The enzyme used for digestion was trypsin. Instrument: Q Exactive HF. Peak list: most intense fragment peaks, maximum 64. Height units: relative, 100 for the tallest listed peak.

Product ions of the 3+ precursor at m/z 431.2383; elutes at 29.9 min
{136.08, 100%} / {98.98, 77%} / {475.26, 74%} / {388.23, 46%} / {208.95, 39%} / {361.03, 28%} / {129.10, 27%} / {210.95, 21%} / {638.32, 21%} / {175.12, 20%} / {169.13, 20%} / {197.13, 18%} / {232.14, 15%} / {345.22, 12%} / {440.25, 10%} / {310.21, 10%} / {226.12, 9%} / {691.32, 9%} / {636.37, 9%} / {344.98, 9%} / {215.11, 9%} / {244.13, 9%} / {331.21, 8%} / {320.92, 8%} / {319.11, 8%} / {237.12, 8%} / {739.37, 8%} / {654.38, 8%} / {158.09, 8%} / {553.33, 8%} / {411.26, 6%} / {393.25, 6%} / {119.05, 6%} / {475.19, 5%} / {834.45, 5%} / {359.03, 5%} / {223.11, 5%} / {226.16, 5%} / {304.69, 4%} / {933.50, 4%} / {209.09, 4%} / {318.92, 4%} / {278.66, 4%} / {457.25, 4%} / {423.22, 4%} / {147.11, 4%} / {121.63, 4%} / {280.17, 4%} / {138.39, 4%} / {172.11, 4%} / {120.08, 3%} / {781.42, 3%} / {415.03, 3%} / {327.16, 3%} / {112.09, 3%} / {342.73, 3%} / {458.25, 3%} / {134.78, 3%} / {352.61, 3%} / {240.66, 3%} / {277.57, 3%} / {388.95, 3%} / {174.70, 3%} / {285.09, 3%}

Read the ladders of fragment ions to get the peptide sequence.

Converting the precursor at m/z 431.2383 (3+) to neutral mass gives 1290.693 Da.

Stepping through the y ions from the C-terminus, beginning from water plus a proton (19.018):
y1 175.12: +156.10 = R
y2 232.14: +57.02 = G
y3 331.21: +99.07 = V
y4 388.23: +57.02 = G
y5 475.26: +87.03 = S
y6 638.32: +163.06 = Y
y7 739.37: +101.05 = T
Going from the last y ion to the whole peptide (MH+): 552.33 = a gap, not read here

From the N-terminus, the b series, with one proton (1.007) as its origin:
b2 244.13: +243.12 = a gap that fits D + K, or R + S (order open)
b4 440.25: +196.12 = a gap that fits P + V (order open)
b5 553.33: +113.08 = L/I
b6 654.38: +101.05 = T

From these steps alone: [243.12][196.12]LTYSGVGR. Each L may be isoleucine.

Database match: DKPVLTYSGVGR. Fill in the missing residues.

DK weighs 243.122, for the gap of 243.12.
PV weighs 196.121, for the gap of 196.12.
Whole peptide: calculated 1290.693 Da, measured 1290.693.

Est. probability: 98%
Identified fragments: Y immonium (136.08) | y5+ (475.26) | y4+ (388.23) | y6+ (638.32) | y1+ (175.12) | internal-PV-CO (169.13) | internal-PV (197.13) | y2+ (232.14) | b4+ (440.25) | internal-PVL (310.21) | b2-H2O+ (226.12) | b6-H2O+ (636.37) | y2-NH3+ (215.11) | b2+ (244.13) | y3+ (331.21) | y7+ (739.37) | b6+ (654.38) | y1-NH3+ (158.09) | b5+ (553.33) | internal-PVLT (411.26) | y8-H2O+ (834.45) | internal-KP (226.16) | y5-H2O+ (457.25) | b4-NH3+ (423.22) | R-NH3 immonium (112.09)